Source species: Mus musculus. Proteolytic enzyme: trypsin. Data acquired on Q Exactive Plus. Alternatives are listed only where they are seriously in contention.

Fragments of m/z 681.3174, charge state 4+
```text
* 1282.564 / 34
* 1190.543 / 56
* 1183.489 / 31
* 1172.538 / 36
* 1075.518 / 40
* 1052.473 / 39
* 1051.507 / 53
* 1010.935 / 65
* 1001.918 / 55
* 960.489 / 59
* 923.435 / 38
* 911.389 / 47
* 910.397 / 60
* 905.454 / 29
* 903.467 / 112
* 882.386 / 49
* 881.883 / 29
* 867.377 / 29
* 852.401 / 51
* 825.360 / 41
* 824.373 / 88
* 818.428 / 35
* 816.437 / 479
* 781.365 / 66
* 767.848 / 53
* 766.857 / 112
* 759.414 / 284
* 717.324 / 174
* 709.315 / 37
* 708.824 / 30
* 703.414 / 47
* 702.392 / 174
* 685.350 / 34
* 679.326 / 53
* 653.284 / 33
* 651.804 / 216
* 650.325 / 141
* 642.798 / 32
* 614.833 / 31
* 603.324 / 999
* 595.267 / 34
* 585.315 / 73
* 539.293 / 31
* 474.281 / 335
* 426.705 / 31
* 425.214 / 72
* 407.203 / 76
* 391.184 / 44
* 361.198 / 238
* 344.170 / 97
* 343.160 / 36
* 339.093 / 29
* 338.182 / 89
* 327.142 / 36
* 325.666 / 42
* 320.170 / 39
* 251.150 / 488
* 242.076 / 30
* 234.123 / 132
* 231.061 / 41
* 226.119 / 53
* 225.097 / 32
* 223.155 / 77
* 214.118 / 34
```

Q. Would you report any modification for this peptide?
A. No, there is none to report.

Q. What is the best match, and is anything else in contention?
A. LHSSPQMAAQHNMVDDGSGGVEIWR
Reliability: near certain

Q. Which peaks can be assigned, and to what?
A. 214.118 is internal GGV, 223.155 is a2, 225.097 is internal HS, 226.119 is internal PQ, 231.061 is internal DD, 251.150 is b2, 320.170 is b3-H2O, 325.666 is b6^2+, 338.182 is b3, 343.160 is internal GGVE, 344.170 is y2-NH3, 361.198 is y2, 391.184 is b7^2+, 407.203 is b4-H2O, 425.214 is b4, 426.705 is b8^2+, 474.281 is y3, 585.315 is y4-H2O, 603.324 is y4, 642.798 is b12-H2O^2+, 650.325 is b6, 651.804 is b12^2+, 702.392 is y5, 717.324 is b13^2+, 759.414 is y6, 766.857 is b14^2+, 767.848 is y14^2+, 781.365 is b7, 816.437 is y7, 824.373 is b15^2+, 852.401 is b8, 881.883 is b16^2+, 882.386 is b16^2+ 13C, 903.467 is y8, 910.397 is b17^2+, 923.435 is b9, 960.489 is y9, 1001.918 is b20-H2O^2+, 1010.935 is b20^2+, 1051.507 is b10, 1075.518 is y10, 1172.538 is y11-H2O, 1190.543 is y11

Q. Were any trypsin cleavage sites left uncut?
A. No, none.

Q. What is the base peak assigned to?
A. The m/z 603.324 peak is y4, meaning the last 4 residues (EIWR), charge 1+.

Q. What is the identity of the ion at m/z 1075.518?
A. m/z 1075.518 is due to y10, that is, the last 10 residues (DGSGGVEIWR), charge 1+.

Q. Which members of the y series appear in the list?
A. y2, y3, y4, y5, y6, y7, y8, y9, y10, y11 and y14.